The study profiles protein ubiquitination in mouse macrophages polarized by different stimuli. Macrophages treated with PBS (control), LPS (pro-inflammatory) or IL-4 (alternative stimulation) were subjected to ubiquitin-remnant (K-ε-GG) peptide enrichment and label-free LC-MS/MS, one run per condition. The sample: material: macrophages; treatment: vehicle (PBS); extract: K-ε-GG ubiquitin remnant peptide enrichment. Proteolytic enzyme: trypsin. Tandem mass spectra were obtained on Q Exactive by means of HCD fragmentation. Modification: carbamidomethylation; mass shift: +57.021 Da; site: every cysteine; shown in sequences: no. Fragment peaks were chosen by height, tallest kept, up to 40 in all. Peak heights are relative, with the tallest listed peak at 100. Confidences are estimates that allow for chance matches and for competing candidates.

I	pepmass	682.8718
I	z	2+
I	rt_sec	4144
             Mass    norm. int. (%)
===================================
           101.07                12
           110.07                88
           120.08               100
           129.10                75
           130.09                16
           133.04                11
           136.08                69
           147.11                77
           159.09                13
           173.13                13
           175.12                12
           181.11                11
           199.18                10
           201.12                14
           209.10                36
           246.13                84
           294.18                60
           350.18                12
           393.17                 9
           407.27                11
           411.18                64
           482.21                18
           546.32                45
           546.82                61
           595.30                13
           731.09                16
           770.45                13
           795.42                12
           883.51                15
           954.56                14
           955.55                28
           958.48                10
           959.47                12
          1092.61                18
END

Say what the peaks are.
y1 +K 147.11; y2 +F 294.18; y3 +L 407.27; y6 +SLY 770.45; y7 +L 883.51; y8 +A 954.56; y9++ +H 546.32; b3 +CIH 411.18; b4 +A 482.21; b5 +L 595.30; b7 +SL 795.42; b8 +Y 958.48; y1-H2O 129.10; y1-NH3 130.09; b3-H2O 393.17; a1 133.04; a2 246.13; int(LS-CO) 173.13; int(HA-CO) 181.11; int(LS) 201.12; int(HA) 209.10; immonium H 110.07; immonium F 120.08; immonium Y 136.08; y9++ iso1 546.82

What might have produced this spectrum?
- CIHALSLYLFK, 99%

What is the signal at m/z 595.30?
The peak at m/z 595.30 is assigned to b5, which represents the first 5 residues (CIHAL), charge 1+.

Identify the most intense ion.
m/z 120.08: immonium F, the immonium ion of phenylalanine.

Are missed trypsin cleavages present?
No missed cleavages.

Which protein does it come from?
Ras GTPase-activating-like protein IQGAP1 (Iqgap1, Q9JKF1), residues 151 to 161; the same sequence is also encoded elsewhere (other genes: 2).